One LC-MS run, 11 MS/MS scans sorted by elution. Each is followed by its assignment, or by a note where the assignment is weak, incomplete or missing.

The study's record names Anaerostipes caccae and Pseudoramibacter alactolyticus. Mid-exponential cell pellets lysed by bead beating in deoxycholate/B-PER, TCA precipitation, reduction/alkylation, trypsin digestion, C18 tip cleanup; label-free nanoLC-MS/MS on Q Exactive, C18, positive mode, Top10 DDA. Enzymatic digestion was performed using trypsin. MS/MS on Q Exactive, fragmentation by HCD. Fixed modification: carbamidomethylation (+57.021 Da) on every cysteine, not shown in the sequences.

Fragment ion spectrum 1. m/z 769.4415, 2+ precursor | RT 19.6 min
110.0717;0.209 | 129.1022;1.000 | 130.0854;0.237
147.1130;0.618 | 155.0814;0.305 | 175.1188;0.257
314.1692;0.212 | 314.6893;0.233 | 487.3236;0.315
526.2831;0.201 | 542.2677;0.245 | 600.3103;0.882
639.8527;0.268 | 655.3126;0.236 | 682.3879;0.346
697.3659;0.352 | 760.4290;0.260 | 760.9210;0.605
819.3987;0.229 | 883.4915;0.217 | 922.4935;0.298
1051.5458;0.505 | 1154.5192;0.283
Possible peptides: {"SLRENPPKEIGGLK": "90%"}
Chemical formula: C67H116N20O21
Theoretical neutral mass: 1536.8624 Da
Precursor mass error: +3.9 ppm
Intensity explained: 67%
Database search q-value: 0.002
Source protein: Phosphoglucomutase (ANACAC_02851, B0MH89)
Marked peaks:
129.1022 → y1-H2O
130.0854 → y1-NH3
147.1130 → y1
487.3236 → y5
526.2831 → b9^2
600.3103 → b5
639.8527 → b12^2
697.3659 → b6
760.4290 → parent-H2O^2
760.9210 → parent-NH3^2
922.4935 → b8
1051.5458 → b9

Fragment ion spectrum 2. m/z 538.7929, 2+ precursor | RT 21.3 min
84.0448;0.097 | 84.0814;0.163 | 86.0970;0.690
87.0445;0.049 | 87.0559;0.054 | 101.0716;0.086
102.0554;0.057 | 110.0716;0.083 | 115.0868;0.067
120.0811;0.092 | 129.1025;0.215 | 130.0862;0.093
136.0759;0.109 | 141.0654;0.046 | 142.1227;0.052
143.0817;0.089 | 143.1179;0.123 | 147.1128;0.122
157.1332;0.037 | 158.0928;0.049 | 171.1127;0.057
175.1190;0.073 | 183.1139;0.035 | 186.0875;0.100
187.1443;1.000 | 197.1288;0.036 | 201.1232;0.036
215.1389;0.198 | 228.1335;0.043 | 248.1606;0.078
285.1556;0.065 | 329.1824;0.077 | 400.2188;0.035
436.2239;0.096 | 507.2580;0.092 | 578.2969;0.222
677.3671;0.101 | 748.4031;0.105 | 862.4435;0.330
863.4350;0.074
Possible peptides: {"TINAVAAGMTK": "99%"}
Chemical formula: C45H81N13O15S
Theoretical neutral mass: 1075.5696 Da
Precursor mass error: +1.5 ppm
Intensity explained: 82%
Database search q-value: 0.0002
Source protein: ABC transporter, substrate-binding protein, family 3 (ANACAC_03043, B0MHT1)
Marked peaks:
84.0814 → imm K-NH3
86.0970 → imm L/I
87.0559 → imm N
115.0868 → AA-CO internal
129.1025 → y1-H2O
130.0862 → y1-NH3
143.0817 → AA internal
143.1179 → AV-CO internal
147.1128 → y1
158.0928 → NA-CO internal
171.1127 → AV internal
186.0875 → NA internal
187.1443 → a2
197.1288 → b2-H2O
215.1389 → b2
228.1335 → IN internal
248.1606 → y2
285.1556 → NAV internal
329.1824 → b3
400.2188 → b4
436.2239 → y4
507.2580 → y5
578.2969 → y6
677.3671 → y7
748.4031 → y8
862.4435 → y9

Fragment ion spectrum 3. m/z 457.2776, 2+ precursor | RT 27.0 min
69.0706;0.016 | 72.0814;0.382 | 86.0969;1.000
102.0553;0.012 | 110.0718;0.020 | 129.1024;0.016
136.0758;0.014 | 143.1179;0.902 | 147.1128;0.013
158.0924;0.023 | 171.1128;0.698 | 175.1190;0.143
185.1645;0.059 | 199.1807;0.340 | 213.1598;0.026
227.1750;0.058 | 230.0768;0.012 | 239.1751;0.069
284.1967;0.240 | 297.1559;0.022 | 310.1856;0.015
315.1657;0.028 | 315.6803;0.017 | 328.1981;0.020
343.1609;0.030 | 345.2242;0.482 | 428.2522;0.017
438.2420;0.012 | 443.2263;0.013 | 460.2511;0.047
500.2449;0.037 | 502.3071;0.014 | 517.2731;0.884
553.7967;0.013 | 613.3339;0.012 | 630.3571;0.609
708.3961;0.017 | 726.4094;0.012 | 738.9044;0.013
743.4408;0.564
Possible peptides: {"AVLIGDGIR": "99%"}
Chemical formula: C40H72N12O12
Theoretical neutral mass: 912.5393 Da
Precursor mass error: +1.5 ppm
Intensity explained: 95%
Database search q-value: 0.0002
Source protein: Electron transfer flavoprotein FAD-binding domain protein (etfA, B0MCQ6)
Marked peaks:
72.0814 → imm V
86.0969 → imm L/I
143.1179 → a2
158.0924 → y1-NH3
171.1128 → b2
175.1190 → y1
185.1645 → VL-CO internal
199.1807 → LI-CO internal
213.1598 → VL internal
227.1750 → LI internal
230.0768 → GDG internal
284.1967 → b3
315.6803 → y6^2
328.1981 → y3-NH3
343.1609 → IGDG internal
345.2242 → y3
443.2263 → y4-NH3
460.2511 → y4
500.2449 → y5-NH3
517.2731 → y5
613.3339 → y6-NH3
630.3571 → y6
726.4094 → y7-NH3
743.4408 → y7

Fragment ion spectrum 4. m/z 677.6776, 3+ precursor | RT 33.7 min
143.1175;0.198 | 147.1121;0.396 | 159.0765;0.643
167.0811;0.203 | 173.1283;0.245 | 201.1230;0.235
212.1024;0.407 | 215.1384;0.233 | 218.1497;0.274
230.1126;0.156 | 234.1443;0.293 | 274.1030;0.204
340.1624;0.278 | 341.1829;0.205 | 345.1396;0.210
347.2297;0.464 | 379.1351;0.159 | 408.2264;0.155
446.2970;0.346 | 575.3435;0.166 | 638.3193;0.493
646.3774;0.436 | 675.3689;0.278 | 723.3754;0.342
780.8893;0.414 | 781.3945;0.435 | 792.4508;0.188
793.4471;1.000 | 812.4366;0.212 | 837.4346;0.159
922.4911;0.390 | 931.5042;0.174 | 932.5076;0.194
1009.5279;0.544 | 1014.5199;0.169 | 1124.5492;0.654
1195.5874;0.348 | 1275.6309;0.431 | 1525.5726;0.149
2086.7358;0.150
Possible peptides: {"AGQTIDGIGGFTTHGSIAEAK": "85%"}
Chemical formula: C87H139N25O31
Theoretical neutral mass: 2030.0069 Da
Precursor mass error: +2.0 ppm
Intensity explained: 33%
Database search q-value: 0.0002
Source protein: Oxidoreductase DRL-like catalytic domain-containing protein (ANACAC_03030, B0MHR8)
Marked peaks:
147.1121 → y1
201.1230 → y2-NH3
218.1497 → y2
340.1624 → b4-H2O
638.3193 → y13^2
675.3689 → y7
723.3754 → y15^2
780.8893 → y16^2
781.3945 → y16^2+i
812.4366 → y8
837.4346 → y17^2
1014.5199 → y10
1275.6309 → y13
Another precursor seems to contribute: ASADSEFAEVISK [z=2] - b2 159.0765, b3 230.1126, y2 234.1443, b4 345.1396, y3 347.2297, y4 446.2970, y5 575.3435, y6 646.3774, y7 793.4471, y8 922.4911, y10 1124.5492, y11 1195.5874

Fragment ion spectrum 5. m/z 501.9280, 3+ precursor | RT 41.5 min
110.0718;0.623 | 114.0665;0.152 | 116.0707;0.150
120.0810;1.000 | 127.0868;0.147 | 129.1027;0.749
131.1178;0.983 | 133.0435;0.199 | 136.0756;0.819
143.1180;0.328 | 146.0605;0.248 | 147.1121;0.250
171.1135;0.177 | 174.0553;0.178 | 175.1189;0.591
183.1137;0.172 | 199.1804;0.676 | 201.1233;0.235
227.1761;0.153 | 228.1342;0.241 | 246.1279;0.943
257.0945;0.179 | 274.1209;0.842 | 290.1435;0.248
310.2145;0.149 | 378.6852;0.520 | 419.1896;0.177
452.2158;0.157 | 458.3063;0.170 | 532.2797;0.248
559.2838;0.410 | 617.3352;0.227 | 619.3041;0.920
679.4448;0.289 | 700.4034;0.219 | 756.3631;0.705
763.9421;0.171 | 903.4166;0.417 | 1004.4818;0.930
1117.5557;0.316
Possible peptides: {"LCIITFHSLEDR": "99%"}
Chemical formula: C66H106N18O20S
Theoretical neutral mass: 1502.7551 Da
Precursor mass error: +4.7 ppm
Intensity explained: 64%
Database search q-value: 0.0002
Source protein: Ribosomal RNA small subunit methyltransferase H (rsmH, B0M968)
Marked peaks:
110.0718 → imm H
120.0810 → imm F
133.0435 → imm C(cam)
175.1189 → y1
183.1137 → SL-H2O internal
199.1804 → II-CO internal
201.1233 → SL internal
227.1761 → II internal
246.1279 → a2
274.1209 → b2
290.1435 → y2
378.6852 → y6^2
419.1896 → y3
452.2158 → y7^2
532.2797 → y4
559.2838 → y9^2
619.3041 → y5
756.3631 → y6
903.4166 → y7
1004.4818 → y8
1117.5557 → y9

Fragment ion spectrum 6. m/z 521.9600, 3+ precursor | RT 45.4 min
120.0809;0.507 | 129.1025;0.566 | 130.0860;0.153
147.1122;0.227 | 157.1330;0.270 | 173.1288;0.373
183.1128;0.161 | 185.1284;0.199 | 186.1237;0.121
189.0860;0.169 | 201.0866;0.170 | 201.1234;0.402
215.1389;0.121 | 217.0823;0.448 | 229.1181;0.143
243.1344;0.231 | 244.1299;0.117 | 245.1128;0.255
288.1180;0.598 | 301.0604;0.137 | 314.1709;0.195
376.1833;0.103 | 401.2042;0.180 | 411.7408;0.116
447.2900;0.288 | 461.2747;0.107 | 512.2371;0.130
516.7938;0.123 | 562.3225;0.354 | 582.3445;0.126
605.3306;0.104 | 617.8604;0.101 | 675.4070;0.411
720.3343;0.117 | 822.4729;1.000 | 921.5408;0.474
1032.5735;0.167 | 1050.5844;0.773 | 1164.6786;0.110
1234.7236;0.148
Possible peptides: {"LSEAIEVFIDKTAK": "99%"}
Chemical formula: C71H118N16O23
Theoretical neutral mass: 1562.8556 Da
Precursor mass error: +1.7 ppm
Intensity explained: 90%
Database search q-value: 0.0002
Source protein: Phosphoenolpyruvate-protein phosphotransferase (ptsP, B0MJA7)
Marked peaks:
120.0809 → imm F
129.1025 → y1-H2O
130.0860 → y1-NH3
147.1122 → y1
157.1330 → AI-CO internal
173.1288 → a2
183.1128 → b2-H2O
185.1284 → AI internal
189.0860 → SE-CO internal
201.0866 → EA internal
201.1234 → b2
215.1389 → IE-CO internal
217.0823 → SE internal
229.1181 → EV internal
243.1344 → IE internal
244.1299 → DK internal
288.1180 → SEA internal
314.1709 → EAI internal
401.2042 → b4
411.7408 → y7^2
447.2900 → y4
461.2747 → y8^2
516.7938 → y9-H2O^2
562.3225 → y5
582.3445 → y10^2
617.8604 → y11^2
675.4070 → y6
822.4729 → y7
921.5408 → y8
1032.5735 → y9-H2O
1050.5844 → y9
1234.7236 → y11

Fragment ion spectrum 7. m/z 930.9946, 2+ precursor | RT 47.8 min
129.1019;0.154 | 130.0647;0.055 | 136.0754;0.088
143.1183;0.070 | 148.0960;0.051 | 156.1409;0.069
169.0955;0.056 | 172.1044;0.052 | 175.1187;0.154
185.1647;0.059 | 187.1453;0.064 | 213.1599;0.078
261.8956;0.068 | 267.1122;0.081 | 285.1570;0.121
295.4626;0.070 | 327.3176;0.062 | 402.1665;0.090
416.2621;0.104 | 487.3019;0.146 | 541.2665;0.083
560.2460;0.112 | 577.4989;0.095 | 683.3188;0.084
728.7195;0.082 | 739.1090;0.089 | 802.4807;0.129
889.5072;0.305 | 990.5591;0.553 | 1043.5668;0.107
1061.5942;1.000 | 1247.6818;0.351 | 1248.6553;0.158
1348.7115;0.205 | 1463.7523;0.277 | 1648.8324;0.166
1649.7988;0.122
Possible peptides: {"VLGGADTWATSTTLAGAIR": "99%"}
Chemical formula: C81H133N23O27
Theoretical neutral mass: 1859.9741 Da
Precursor mass error: +0.3 ppm
Intensity explained: 63%
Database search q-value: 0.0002
Source protein: Electron transfer flavoprotein small subunit (ANACAC_00252, B0M9N0)
Marked peaks:
175.1187 → y1
185.1647 → a2
213.1599 → b2
416.2621 → y4
487.3019 → y5
802.4807 → y8
889.5072 → y9
990.5591 → y10
1061.5942 → y11
1247.6818 → y12
1348.7115 → y13
1463.7523 → y14
1648.8324 → y17

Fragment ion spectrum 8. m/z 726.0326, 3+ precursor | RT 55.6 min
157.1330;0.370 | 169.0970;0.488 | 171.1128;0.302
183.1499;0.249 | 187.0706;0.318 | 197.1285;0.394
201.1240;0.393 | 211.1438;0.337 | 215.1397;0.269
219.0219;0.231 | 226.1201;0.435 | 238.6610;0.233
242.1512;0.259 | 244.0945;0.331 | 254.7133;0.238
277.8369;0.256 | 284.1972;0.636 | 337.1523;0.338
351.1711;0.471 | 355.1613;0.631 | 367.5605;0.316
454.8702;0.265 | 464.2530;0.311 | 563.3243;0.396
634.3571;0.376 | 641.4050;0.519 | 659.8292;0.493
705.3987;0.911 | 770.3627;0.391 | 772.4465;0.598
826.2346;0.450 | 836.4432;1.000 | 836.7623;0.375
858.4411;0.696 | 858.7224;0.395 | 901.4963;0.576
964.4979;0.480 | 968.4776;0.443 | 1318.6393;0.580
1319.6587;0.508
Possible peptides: {"GILMQDTVPAGEGAMAAVLGM(+15.99)K": "90%"}
Chemical formula: C92H158N24O30S3
Theoretical neutral mass: 2175.0738 Da
Precursor mass error: +1.0 ppm
Intensity explained: 48%
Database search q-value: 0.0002
Source protein: Malonyl CoA-acyl carrier protein transacylase (fabD, B0MI40)
Marked peaks:
171.1128 → b2
226.1201 → PAG internal
242.1512 → AAV internal
244.0945 → GEG internal
284.1972 → b3
351.1711 → y3
355.1613 → PAGE internal
464.2530 → y4
563.3243 → y5
634.3571 → y6
659.8292 → y14^2
705.3987 → y7
836.4432 → y8
858.4411 → b8
964.4979 → y10
1318.6393 → y14

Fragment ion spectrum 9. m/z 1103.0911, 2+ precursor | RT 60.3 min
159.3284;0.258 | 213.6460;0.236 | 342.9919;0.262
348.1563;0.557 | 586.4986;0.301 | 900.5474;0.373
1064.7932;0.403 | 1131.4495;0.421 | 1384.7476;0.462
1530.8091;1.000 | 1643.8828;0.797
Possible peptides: {"EFALTLGELTDDEREIILK": "60%"}
Marked peaks:
348.1563 → b3
900.5474 → y7
1530.8091 → y13
1643.8828 → y14

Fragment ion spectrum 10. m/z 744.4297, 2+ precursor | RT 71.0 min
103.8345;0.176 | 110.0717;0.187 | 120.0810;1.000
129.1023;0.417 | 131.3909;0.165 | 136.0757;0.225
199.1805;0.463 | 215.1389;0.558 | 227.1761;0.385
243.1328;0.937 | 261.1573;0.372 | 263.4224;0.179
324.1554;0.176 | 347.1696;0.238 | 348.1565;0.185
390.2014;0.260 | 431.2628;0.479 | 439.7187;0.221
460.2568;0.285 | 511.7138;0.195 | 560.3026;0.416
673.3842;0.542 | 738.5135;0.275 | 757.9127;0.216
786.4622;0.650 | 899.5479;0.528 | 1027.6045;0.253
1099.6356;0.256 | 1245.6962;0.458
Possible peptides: {"IEFAQLILEGLGGK": "99%"}
Chemical formula: C69H114N16O20
Theoretical neutral mass: 1486.8395 Da
Precursor mass error: +3.6 ppm
Intensity explained: 79%
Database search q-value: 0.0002
Source protein: PTS system maltose-specific EIICB component (glvC, B0MHX6)
Marked peaks:
120.0810 → imm F
129.1023 → y1-H2O
199.1805 → LI-CO internal
215.1389 → a2
227.1761 → LI internal
243.1328 → b2
261.1573 → y3
347.1696 → FAQ internal
348.1565 → EFA internal
390.2014 → b3
431.2628 → y5
460.2568 → FAQL internal
560.3026 → y6
673.3842 → y7
786.4622 → y8
899.5479 → y9
1027.6045 → y10
1245.6962 → y12

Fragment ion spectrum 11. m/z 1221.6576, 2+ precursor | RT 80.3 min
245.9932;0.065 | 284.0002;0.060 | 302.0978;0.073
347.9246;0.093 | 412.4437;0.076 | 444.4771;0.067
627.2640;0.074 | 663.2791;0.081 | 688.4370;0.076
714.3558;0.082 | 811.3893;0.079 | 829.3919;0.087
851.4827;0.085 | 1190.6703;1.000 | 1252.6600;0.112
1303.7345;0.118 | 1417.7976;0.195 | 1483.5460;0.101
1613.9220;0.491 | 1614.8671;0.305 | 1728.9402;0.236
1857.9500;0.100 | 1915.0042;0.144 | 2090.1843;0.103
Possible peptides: {"LALETGEDPVNIPIEYVLESIK": "90%"}
Chemical formula: C111H180N24O37
Theoretical neutral mass: 2441.2941 Da
Precursor mass error: +2.7 ppm
Intensity explained: 74%
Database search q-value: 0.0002
Source protein: Iron-only hydrogenase maturation rSAM protein HydG (hydG, B0MAS3)
Marked peaks:
302.0978 → GED internal
688.4370 → y6
714.3558 → b7
811.3893 → b8-H2O
829.3919 → b8
851.4827 → y7
1190.6703 → y10
1252.6600 → b12
1303.7345 → y11
1417.7976 → y12
1613.9220 → y14
1728.9402 → y15
1857.9500 → y16
1915.0042 → y17